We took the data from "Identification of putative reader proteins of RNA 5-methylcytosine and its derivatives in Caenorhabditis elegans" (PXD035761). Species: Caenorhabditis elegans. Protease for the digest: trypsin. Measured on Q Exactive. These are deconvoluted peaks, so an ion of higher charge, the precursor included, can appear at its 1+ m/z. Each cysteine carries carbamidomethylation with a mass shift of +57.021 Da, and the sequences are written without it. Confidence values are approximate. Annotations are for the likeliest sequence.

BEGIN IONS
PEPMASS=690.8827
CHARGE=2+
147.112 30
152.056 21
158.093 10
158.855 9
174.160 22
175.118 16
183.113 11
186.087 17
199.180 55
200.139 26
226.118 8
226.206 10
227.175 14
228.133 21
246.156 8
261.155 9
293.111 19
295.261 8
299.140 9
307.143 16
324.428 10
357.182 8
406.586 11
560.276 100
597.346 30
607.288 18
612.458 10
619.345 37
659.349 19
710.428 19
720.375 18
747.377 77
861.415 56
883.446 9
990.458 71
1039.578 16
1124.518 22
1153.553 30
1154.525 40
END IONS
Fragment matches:
y1 +R: 175.118
y5: 597.346
y6 +I: 710.428
y9 +SEI: 1039.578
b2 +NL: 228.133
y1-NH3: 158.093
a2: 200.139
Top candidate: NLNSEIIHATLR
Confidence: good, 90%
Modifications: none
Precursor mass error: -0.9 ppm
Intensity explained: 15%
Bonds covered: 5 of 11
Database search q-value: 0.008
Species: Caenorhabditis elegans
Neutral mass: 1379.751 Da
Order not shown by the fragments: N1-L2, S4-I6, H8-L11